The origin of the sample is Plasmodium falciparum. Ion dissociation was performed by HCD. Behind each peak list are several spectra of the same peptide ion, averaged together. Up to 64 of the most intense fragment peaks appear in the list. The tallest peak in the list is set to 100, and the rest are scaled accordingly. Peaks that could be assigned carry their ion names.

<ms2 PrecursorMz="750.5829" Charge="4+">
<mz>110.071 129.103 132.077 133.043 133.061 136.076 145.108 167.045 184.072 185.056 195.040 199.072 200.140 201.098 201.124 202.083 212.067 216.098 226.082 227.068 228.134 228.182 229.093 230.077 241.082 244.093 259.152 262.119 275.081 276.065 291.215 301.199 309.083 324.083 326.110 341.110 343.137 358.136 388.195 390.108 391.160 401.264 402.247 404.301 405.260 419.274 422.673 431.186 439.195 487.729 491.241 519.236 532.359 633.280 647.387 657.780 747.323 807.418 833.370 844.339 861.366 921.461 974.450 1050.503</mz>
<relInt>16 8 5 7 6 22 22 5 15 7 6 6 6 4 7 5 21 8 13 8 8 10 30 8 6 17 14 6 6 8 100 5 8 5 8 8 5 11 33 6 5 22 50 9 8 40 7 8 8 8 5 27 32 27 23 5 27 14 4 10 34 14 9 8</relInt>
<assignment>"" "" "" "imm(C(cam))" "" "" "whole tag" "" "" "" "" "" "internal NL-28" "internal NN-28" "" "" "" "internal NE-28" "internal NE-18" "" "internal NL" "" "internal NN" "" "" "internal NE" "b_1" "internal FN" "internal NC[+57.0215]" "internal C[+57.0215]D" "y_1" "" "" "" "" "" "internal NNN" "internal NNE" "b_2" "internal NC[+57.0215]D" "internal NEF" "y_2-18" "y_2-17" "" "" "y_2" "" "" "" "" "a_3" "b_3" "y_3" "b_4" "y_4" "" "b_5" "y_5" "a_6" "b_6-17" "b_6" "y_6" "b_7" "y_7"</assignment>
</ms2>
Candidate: [+144.1021]-NEMNNNLNNEFNNNEENC[+57.0215]DIQK[+144.1021]
Assignment confidence: 0.99
Formula: C114[13C]6H187N37[15N]2O47S2 | Explained intensity: 73% | Stretches of unproven order: N8-E15